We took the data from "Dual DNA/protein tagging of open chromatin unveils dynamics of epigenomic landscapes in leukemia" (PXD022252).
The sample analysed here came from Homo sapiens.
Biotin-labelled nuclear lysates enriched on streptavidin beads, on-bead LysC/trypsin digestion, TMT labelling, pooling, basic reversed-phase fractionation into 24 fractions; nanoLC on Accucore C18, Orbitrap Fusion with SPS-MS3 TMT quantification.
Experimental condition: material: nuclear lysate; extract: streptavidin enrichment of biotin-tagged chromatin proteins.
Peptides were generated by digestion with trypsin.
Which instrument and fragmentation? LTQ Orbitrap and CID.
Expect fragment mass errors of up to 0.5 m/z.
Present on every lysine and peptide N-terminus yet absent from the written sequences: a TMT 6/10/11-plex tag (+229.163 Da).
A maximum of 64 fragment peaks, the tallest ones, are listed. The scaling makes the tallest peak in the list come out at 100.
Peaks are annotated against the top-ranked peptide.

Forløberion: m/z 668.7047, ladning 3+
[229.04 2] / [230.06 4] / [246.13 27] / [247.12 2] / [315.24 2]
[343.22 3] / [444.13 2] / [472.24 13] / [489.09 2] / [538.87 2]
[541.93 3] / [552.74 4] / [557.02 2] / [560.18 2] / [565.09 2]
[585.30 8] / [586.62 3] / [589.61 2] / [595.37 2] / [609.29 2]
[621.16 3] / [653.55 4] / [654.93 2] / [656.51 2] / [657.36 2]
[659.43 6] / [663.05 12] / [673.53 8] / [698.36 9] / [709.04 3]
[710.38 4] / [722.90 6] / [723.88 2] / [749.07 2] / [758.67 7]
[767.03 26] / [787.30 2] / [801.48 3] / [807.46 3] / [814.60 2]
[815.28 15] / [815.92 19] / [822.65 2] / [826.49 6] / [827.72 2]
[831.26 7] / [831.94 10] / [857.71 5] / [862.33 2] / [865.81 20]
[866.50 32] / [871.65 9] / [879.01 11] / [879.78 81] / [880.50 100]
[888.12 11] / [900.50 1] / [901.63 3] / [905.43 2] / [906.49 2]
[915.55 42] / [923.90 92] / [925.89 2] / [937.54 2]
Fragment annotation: no assignments
Candidate sequences: no peptide assigned
Observed mass: 2003.092 Da